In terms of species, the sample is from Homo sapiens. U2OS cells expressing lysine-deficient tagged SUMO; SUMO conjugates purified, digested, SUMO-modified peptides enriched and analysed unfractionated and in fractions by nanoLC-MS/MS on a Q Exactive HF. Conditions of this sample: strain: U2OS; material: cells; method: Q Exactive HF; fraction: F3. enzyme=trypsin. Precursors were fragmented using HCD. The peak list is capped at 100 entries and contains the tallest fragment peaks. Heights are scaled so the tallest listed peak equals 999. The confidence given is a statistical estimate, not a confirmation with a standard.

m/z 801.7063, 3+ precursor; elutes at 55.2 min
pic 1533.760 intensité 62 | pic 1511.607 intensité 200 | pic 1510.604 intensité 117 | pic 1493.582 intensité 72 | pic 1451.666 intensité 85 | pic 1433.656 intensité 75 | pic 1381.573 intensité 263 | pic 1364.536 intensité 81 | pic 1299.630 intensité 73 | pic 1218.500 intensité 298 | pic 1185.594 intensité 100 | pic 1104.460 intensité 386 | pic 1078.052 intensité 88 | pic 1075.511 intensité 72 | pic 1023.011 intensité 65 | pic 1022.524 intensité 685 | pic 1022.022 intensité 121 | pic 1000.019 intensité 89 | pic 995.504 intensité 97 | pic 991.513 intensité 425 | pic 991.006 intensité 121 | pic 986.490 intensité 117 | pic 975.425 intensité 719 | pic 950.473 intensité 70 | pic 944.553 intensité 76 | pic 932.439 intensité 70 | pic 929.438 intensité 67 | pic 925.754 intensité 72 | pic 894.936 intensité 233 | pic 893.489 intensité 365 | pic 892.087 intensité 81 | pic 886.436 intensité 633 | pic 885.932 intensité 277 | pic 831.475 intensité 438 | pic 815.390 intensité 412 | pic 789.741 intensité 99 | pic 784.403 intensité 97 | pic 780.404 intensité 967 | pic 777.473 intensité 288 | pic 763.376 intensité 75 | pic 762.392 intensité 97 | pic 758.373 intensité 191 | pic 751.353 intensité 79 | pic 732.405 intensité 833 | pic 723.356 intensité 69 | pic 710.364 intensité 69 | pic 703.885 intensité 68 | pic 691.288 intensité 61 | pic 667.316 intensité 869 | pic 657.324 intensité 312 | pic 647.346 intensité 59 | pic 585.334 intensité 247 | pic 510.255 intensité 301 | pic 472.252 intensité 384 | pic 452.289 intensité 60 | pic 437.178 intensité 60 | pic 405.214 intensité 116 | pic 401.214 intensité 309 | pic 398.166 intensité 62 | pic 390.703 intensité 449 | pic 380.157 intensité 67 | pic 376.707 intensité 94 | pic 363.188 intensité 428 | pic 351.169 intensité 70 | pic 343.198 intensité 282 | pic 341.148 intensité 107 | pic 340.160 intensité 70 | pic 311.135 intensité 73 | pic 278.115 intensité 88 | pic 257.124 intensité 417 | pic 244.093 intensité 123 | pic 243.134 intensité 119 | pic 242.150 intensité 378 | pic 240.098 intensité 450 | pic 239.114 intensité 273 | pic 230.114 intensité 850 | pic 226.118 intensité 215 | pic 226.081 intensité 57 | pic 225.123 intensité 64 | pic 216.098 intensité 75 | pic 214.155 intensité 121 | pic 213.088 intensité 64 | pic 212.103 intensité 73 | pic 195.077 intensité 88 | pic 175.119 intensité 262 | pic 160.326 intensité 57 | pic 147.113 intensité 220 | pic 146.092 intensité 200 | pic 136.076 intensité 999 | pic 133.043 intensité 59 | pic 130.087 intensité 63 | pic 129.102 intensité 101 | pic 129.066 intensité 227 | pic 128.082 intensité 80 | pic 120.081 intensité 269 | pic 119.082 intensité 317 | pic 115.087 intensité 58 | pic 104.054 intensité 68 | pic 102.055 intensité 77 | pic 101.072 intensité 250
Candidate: THSINNIIEYNEC(cam)GTFFSEK
P(correct): 99%
Alternative assignments: none close
Precursor error: +5.1 ppm | Share of listed intensity explained: 47% | Bond coverage: 14 of 19 | Organism: Homo sapiens | Precursor neutral mass: 2402.097 Da | Order taken from the database: T1-H2, S3-N6, S18-E19
Annotation: 147.113 -> y1, 363.188 -> y3, 510.255 -> y4, 657.324 -> y5, 758.373 -> y6, 815.390 -> y7, 975.425 -> y8, 1104.460 -> y9, 1218.500 -> y10, 1381.573 -> y11, 691.288 -> y11^2, 1510.604 -> y12, 239.114 -> b2, 667.316 -> b6, 780.404 -> b7, 390.703 -> b7^2, 893.489 -> b8, 1022.524 -> b9, 1185.594 -> b10, 1299.630 -> b11, 129.102 -> y1-18, 130.087 -> y1-17, 1364.536 -> y11-17, 1493.582 -> y12-17, 762.392 -> b7-18, 763.376 -> b7-17, 216.098 -> internal NE-28, 225.123 -> internal IE-18, 226.081 -> internal NE-18, 243.134 -> internal IE, 244.093 -> internal NE, 278.115 -> internal YN, 102.055 -> immonium E, 120.081 -> immonium F, 133.043 -> immonium C(cam), 136.076 -> immonium Y, 1511.607 -> y12+i